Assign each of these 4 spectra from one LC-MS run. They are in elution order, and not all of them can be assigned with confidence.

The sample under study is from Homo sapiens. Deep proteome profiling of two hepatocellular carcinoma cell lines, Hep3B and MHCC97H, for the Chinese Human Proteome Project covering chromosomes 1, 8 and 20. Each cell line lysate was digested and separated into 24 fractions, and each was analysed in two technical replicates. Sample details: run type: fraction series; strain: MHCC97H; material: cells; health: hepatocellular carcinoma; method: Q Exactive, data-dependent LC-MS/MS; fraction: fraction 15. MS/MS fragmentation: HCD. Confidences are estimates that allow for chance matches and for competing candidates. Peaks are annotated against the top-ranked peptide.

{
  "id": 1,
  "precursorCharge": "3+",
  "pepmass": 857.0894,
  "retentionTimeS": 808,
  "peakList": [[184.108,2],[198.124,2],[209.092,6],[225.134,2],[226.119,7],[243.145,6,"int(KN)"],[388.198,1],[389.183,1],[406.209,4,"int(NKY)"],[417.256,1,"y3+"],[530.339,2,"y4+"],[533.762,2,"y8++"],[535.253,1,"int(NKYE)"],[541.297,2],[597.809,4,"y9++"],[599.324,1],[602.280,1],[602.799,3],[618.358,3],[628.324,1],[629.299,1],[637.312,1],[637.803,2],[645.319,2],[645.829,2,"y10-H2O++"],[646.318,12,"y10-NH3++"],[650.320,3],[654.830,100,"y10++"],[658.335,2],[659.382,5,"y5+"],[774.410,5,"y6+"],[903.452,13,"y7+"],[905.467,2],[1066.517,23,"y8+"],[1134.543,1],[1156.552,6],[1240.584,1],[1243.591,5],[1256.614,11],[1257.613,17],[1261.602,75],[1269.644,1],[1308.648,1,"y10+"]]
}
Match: (ac)-GNMQGLVEDFKNKYEDEINKR, 90%
Matched intensity: 52%

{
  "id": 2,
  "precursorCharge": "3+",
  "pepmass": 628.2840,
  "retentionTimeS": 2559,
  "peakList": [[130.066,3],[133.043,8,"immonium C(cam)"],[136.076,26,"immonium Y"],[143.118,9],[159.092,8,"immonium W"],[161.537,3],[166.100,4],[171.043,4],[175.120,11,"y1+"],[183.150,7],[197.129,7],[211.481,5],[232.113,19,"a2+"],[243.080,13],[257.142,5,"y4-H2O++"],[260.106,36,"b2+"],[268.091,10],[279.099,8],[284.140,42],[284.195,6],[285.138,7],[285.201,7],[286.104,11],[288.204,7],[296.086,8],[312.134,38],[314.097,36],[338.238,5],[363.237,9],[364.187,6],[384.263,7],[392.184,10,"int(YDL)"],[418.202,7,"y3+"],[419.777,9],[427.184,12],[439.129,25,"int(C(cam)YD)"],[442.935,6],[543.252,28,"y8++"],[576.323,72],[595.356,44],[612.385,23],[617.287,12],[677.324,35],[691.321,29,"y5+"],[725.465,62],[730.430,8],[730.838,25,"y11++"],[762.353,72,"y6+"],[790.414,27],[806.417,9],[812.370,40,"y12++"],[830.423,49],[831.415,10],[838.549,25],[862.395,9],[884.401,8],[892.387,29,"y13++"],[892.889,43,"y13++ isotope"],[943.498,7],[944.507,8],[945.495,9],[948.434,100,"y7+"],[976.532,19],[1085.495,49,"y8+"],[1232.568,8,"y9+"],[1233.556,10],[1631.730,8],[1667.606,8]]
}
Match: VC(cam)YDLFHWAC(cam)LNER, 99%
Matched intensity: 44%

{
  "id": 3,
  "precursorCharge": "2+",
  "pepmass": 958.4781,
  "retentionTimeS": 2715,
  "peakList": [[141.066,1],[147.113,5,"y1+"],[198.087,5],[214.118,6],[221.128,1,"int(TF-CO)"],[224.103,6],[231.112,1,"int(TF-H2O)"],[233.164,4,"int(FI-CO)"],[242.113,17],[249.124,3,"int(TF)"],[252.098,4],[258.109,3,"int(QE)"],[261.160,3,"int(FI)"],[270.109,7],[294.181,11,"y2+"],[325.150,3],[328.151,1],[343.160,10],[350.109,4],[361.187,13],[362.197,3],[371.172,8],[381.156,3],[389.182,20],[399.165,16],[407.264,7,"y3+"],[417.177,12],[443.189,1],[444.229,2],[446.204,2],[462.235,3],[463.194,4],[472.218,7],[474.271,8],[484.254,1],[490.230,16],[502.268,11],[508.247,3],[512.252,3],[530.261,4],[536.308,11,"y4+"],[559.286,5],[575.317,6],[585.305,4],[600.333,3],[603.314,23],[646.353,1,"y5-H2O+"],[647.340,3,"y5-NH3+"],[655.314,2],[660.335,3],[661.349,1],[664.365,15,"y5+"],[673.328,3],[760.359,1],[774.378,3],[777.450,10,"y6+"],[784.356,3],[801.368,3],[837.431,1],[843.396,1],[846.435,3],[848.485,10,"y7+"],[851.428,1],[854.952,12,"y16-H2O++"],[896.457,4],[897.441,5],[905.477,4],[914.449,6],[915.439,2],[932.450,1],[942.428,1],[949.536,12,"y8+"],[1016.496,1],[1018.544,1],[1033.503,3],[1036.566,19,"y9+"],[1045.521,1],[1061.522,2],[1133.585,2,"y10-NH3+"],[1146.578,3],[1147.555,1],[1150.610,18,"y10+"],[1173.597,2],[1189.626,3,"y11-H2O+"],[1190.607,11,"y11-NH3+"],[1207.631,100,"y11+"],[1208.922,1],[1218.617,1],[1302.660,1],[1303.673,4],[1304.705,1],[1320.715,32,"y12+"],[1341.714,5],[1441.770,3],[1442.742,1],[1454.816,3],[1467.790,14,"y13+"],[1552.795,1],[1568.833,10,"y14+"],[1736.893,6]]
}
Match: (ac)-M(ox)ASTFIGNSTAIQELFK, 99%
Matched intensity: 49%

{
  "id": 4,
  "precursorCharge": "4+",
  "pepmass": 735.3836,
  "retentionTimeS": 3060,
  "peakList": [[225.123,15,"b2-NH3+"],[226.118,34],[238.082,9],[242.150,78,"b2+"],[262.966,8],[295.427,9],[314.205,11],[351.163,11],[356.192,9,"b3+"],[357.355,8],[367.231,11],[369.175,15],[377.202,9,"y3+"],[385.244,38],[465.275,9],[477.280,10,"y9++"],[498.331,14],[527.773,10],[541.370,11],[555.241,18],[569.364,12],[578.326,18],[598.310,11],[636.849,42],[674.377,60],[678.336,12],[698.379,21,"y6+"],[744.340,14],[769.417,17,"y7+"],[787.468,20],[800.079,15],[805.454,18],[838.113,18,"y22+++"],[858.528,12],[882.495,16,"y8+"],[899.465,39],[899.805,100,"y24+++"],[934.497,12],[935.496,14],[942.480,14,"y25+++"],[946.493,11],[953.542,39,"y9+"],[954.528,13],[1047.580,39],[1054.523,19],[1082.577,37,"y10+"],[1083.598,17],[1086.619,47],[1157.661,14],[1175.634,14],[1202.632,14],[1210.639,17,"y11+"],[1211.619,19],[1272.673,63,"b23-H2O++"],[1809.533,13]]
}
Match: LQNALN(deam)EQRVEFATLQEALAHALTEK, 35%; LQNALNEQ(deam)RVEFATLQEALAHALTEK, 25%; LQNALNEQRVEFATLQ(deam)EALAHALTEK, 15%; LQN(deam)ALNEQRVEFATLQEALAHALTEK, 5%